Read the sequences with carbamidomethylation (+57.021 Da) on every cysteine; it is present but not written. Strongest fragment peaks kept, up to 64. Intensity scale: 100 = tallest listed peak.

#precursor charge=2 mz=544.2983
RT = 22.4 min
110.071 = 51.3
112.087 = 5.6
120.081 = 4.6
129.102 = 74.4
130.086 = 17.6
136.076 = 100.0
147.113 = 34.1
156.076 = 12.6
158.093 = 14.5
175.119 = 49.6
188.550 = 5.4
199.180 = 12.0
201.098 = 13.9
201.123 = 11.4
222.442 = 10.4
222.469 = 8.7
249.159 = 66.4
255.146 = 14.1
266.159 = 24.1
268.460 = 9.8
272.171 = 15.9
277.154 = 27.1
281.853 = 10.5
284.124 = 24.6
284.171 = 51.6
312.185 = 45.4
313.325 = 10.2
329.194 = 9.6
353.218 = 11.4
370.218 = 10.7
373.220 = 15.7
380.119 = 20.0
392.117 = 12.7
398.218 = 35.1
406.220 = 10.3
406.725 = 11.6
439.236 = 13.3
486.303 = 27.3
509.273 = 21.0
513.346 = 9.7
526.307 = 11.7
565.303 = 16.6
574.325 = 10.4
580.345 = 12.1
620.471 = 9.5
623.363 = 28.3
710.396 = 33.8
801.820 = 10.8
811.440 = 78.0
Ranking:
#1 YLTSHLTPR	99%
Precursor error: -0.1 ppm; Neutral mass: 1086.582 Da
Annotated peaks: {"y1 +R": 175.119, "y2 +P": 272.171, "y3 +T": 373.220, "y4 +L": 486.303, "y5 +H": 623.363, "y5++": 312.185, "y6 +S": 710.396, "y7 +T": 811.440, "y7++": 406.220, "b2 +YL": 277.154, "y1-NH3": 158.093, "y2-NH3": 255.146, "a2": 249.159, "imm. H": 110.071, "imm. R-NH3": 112.087, "imm. Y": 136.076}

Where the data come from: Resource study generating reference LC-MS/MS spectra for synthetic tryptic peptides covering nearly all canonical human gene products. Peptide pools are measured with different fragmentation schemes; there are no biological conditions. Recorded for this sample: run type: standard. Fragment ions were generated by HCD. The sample consists of synthetic peptides.